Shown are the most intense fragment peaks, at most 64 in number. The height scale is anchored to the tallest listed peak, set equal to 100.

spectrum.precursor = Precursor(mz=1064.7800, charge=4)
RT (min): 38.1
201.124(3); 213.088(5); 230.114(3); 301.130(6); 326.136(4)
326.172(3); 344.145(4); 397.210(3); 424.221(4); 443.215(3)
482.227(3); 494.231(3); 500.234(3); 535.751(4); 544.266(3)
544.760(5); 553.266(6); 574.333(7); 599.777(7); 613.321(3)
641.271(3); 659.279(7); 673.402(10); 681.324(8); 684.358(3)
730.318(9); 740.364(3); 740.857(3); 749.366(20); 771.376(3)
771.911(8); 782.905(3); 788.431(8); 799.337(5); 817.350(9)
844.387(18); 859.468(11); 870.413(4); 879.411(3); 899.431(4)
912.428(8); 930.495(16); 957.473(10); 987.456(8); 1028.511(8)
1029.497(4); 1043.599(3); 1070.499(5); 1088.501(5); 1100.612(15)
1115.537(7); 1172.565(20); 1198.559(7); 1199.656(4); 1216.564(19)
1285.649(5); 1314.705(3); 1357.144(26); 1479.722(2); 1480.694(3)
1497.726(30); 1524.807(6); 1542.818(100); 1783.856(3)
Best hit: [Acetyl]-GGGVDLVTAC[Carbamidomethyl]DIRYC[Carbamidomethyl]AQDAFFQVKEVDVGLAADVGTLQR, probable
Molecular formula: C184H291N51O61S2; Monoisotopic mass: 4255.0678 Da; Error: +5.4 ppm; Backbone bonds with an ion: 10 of 38; Taxon: Homo sapiens; Precursor neutral mass: 4255.091 Da; Residues the ladder does not order: G1-T8, A9-K24, E25-V26, D27-V28, G35-R39
Identified fragments:
y5 574.333
y6 673.402
y7 788.431
y8 859.468
y9 930.495
y10 1043.599
y11 1100.612
y13 1314.705
y15 1542.818
y15(2+) 771.911
y31(3+) 1172.565
y15-H2O 1524.807
b33-NH3(2+) 1783.856
int EVD-H2O 326.136
int EVD 344.145
int EVDV 443.215

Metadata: Sample source (organism): Homo sapiens. Peptides were fragmented with HCD.